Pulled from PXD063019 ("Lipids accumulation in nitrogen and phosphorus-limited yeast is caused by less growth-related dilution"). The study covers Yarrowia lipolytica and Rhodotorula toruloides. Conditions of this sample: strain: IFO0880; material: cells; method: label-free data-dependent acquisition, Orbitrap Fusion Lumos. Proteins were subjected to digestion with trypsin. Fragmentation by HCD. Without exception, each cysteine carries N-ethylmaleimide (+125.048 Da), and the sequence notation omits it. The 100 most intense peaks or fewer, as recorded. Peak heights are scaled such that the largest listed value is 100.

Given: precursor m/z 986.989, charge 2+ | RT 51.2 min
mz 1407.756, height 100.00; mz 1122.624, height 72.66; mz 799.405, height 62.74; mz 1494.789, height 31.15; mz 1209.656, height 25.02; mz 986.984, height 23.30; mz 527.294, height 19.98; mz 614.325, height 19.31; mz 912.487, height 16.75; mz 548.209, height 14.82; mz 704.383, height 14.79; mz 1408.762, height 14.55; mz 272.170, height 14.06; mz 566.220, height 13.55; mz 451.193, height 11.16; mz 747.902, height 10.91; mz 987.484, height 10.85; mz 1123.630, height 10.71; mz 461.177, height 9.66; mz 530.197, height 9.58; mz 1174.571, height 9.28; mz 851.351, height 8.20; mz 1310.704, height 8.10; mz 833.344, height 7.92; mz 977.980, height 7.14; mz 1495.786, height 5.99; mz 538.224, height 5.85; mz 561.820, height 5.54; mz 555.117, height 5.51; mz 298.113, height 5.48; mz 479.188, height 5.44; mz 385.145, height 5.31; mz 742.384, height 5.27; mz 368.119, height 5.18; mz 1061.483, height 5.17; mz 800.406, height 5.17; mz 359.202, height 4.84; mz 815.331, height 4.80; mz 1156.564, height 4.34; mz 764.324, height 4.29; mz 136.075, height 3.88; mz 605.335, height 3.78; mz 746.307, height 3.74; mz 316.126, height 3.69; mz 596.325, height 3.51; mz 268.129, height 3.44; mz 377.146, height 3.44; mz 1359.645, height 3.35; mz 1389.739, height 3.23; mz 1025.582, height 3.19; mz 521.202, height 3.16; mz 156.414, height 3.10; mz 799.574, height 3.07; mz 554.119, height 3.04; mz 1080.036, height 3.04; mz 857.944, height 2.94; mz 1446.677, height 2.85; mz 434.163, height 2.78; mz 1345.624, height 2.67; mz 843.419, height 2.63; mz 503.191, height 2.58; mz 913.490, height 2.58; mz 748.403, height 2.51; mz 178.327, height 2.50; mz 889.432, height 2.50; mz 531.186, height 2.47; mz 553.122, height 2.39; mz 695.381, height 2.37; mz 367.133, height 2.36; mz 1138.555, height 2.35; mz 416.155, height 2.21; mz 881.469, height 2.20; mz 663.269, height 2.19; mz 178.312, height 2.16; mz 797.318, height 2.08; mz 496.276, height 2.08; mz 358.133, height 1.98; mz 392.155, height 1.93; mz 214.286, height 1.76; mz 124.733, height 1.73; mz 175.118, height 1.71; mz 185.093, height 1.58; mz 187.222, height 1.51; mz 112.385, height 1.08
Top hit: SGGGGYSPTSPLIGQSPASPR (0.99)
Elemental formula: C84H133N25O30
Backbone bonds with an ion: 16 of 20
Order not fixed by the main ion series: S1-G4, P17-A18
Annotated peaks: 175.118 y1; 272.170 y2; 359.202 y3; 527.294 y5; 614.325 y6; 742.384 y7; 799.405 y8; 912.487 y9; 1025.582 y10; 1122.624 y11; 561.820 y11++; 1209.656 y12; 605.335 y12++; 1310.704 y13; 1407.756 y14; 704.383 y14++; 1494.789 y15; 747.902 y15++; 857.944 y17++; 316.126 b5; 479.188 b6; 566.220 b7; 663.269 b8; 764.324 b9; 851.351 b10; 1061.483 b12; 1174.571 b13; 1359.645 b15; 1446.677 b16; 1389.739 y14-H2O; 695.381 y14-H2O++; 298.113 b5-H2O; 461.177 b6-H2O; 548.209 b7-H2O; 746.307 b9-H2O; 833.344 b10-H2O; 1156.564 b13-H2O; 451.193 a6; 538.224 a7; 977.980 prec-H2O++; 986.984 prec++; 185.093 SP internal; 496.276 PTSPL internal; 136.075 imm Y; 748.403 y15++ isotope; 800.406 y8 isotope; 913.490 y9 isotope; 987.484 prec++ isotope; 1123.630 y11 isotope; 1408.762 y14 isotope; 1495.786 y15 isotope